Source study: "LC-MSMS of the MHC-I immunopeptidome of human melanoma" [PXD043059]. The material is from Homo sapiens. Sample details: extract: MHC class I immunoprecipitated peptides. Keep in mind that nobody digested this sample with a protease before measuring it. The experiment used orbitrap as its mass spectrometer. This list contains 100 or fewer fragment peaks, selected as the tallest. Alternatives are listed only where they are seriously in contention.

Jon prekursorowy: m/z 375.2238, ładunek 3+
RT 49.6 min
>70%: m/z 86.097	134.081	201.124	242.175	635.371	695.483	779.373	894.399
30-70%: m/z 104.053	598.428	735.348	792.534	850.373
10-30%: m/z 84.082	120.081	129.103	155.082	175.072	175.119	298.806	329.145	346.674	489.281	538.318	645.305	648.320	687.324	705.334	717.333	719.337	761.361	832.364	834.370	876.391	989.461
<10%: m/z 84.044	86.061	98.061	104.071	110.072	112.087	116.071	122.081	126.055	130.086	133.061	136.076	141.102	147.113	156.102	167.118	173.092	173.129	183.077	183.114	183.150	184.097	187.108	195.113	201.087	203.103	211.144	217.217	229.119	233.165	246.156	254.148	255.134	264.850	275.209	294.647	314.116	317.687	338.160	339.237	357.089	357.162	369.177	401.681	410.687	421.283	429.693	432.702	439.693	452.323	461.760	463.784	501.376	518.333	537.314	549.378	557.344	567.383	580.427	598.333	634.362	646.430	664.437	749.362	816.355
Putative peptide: EAMPPPLLKK
P(correct): 99%
Next best: none close
Mods: none | Formula: C52H90N12O13S | Theoretical neutral mass: 1122.6471 Da | From protein: E3 ubiquitin-protein ligase DZIP3 (DZIP3, Q86Y13) | Position in protein: 414-423 | Stretches of unproven order: E1-A2
Peak annotations:
mz,ion
147.11,y1
275.21,y2
501.38,y4
598.43,y5
695.48,y6
792.53,y7
264.85,y7+++
201.09,b2
489.28,b9++
129.10,y1-H2O
130.09,y1-NH3
183.08,b2-H2O
314.12,b3-H2O
173.09,a2
421.28,PPLL internal
452.32,PLLK internal
518.33,PPPLL internal
549.38,PPLLK internal
646.43,PPPLLK internal
84.04,imm. E-H2O
84.08,imm. K-NH3
86.10,imm. L/I
104.05,imm. M